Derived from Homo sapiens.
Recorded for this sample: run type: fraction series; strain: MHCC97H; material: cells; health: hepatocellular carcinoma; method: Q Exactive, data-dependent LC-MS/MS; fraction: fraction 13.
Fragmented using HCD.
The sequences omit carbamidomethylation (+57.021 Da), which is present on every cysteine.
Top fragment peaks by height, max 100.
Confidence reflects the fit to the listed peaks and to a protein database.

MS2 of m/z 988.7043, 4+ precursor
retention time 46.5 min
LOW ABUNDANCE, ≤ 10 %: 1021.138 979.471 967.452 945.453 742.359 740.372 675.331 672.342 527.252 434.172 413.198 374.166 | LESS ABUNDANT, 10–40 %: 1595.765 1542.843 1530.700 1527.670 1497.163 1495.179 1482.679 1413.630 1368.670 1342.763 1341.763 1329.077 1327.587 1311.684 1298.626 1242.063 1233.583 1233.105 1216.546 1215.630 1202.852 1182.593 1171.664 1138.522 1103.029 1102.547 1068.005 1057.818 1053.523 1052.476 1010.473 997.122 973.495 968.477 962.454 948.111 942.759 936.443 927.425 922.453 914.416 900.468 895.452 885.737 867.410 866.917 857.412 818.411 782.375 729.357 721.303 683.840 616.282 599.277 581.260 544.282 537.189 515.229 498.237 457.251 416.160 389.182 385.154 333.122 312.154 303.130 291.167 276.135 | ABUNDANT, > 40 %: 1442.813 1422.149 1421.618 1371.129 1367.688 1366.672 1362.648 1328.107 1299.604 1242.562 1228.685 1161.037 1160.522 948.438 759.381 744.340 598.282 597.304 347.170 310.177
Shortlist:
  ELSTNAFQAFTSGNYDACLQHLACLQDINKDDYK selected as M+1 [90%]
Share of listed intensity explained: 37%; Backbone bonds with an ion: 17 of 33; Taxon: Homo sapiens
Peak annotations:
310.177 y2
782.375 y6
895.452 y7
1010.473 y8
1138.522 y9
1482.679 y12
1595.765 y13
866.917 y14^2
1103.029 y18^2
1160.522 y19^2
1242.063 y20^2
1327.587 y22^2
1371.129 y23^2
914.416 y23^3
1421.618 y24^2
948.111 y24^3
1495.179 y25^2
997.122 y25^3
1530.700 y26^2
616.282 b6
962.454 b9
922.453 y15-NH3^2
312.154 b3-H2O
413.198 b4-H2O
527.252 b5-H2O
598.282 b6-H2O
599.277 b6-NH3
303.130 internal-STN
347.170 internal-AFQ
374.166 internal-STNA
867.410 y14^2 M+1
948.438 y24^3 M+1
1242.562 y20^2 M+1